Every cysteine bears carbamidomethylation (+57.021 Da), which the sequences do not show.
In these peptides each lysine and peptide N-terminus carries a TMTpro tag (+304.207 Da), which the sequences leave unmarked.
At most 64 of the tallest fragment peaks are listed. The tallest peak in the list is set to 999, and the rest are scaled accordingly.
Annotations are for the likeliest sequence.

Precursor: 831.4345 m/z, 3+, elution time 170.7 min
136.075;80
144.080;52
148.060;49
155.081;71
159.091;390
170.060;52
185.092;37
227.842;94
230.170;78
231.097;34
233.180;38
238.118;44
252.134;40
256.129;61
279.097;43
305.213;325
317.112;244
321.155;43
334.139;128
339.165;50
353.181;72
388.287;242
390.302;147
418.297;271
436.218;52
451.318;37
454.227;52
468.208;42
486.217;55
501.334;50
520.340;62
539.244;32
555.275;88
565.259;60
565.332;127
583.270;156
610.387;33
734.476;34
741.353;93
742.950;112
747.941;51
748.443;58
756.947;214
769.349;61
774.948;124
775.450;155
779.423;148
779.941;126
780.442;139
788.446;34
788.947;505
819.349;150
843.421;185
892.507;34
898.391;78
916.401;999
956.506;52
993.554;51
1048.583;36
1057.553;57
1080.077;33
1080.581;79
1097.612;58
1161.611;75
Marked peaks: imm. Y (136.08) | y1 (148.06) | int PG (155.08) | imm. W (159.09) | int TE (231.10) | int PGT-H2O (238.12) | int PPG (252.13) | int PGT (256.13) | int YD (279.10) | tag ion (305.21) | y2 (334.14) | int PPGT (353.18) | a1 (390.30) | b1 (418.30) | int PPGTT (454.23) | int PGTTE (486.22) | b2-CH4SO (501.33) | int SK (520.34) | b2 (565.33) | int PPGTTE (583.27) | int LTSK (734.48) | b4-CH4SO (779.42) | b8-H2O++ (779.94) | b8-H2O++ isotope (780.44) | b8++ (788.95) | y7 (819.35) | b4 (843.42) | b5-CH4SO (892.51) | y8-H2O (898.39) | y8 (916.40) | b5 (956.51) | b6-CH4SO (993.55) | b6 (1057.55) | b14++ (1080.08) | b7-CH4SO (1080.58)
Assignment: IM[Oxidation]YDLTSKPPGTTEWE, high, 99%
Modifications: oxidation on M2; Molecular formula: C100[13C]14H176N20[15N]4O35S; Calculated mass: 2491.2802 Da; Precursor error: +0.6 ppm; Bond coverage: 9 of 15; Species: Homo sapiens; Neutral mass: 2491.282 Da; Residues the ladder does not order: Y3-D4, S7-K8, P10-E14

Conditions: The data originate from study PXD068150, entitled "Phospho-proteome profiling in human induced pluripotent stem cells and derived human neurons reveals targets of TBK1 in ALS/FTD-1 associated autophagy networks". The sample originates from Homo sapiens. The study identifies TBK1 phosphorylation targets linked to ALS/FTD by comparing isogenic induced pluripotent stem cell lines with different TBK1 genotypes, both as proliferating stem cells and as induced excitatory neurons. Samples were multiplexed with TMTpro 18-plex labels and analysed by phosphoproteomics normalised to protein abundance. The sample: method: TMTpro 18-plex, Orbitrap HCD MS2. Enzyme used for proteolysis: trypsin. MS/MS fragmentation: HCD.